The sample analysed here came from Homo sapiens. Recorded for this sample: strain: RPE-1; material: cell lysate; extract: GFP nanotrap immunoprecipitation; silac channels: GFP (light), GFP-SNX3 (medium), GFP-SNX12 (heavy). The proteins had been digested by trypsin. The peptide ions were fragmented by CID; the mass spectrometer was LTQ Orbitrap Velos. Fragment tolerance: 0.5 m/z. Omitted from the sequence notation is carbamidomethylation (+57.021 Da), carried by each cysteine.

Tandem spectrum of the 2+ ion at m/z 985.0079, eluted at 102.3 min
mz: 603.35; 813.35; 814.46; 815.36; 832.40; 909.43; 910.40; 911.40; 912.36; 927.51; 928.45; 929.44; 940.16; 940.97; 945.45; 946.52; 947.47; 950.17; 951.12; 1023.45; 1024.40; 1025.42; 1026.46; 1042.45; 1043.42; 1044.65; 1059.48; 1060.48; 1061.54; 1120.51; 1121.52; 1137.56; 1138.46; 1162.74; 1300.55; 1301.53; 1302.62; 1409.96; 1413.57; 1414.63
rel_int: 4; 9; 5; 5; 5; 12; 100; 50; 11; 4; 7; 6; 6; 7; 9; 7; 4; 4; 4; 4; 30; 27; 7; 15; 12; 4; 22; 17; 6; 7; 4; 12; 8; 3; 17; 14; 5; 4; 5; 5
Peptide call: ITNQVIYLNPPIEECR(+10) (very high)
PTMs: a heavy SILAC label on R16 | Precursor mass error: -0.1 ppm | Cleavages seen: 7 of 15 | Protein: Cytoplasmic dynein 1 heavy chain 1 (DYNC1H1, Q14204) | Position in protein: 964-979
Peaks accounted for: 603.35: y4, 813.35: y6, 815.36: b7-NH3, 832.40: b7, 910.40: y7, 911.40: y7 isotope, 927.51: b8-H2O, 945.45: b8, 946.52: b8 isotope, 1024.40: y8, 1042.45: b9-NH3, 1043.42: b9-NH3 isotope, 1059.48: b9, 1060.48: b9 isotope, 1120.51: y9-NH3, 1121.52: y9-NH3 isotope, 1137.56: y9, 1138.46: y9 isotope, 1300.55: y10, 1301.53: y10 isotope, 1413.57: y11, 1414.63: y11 isotope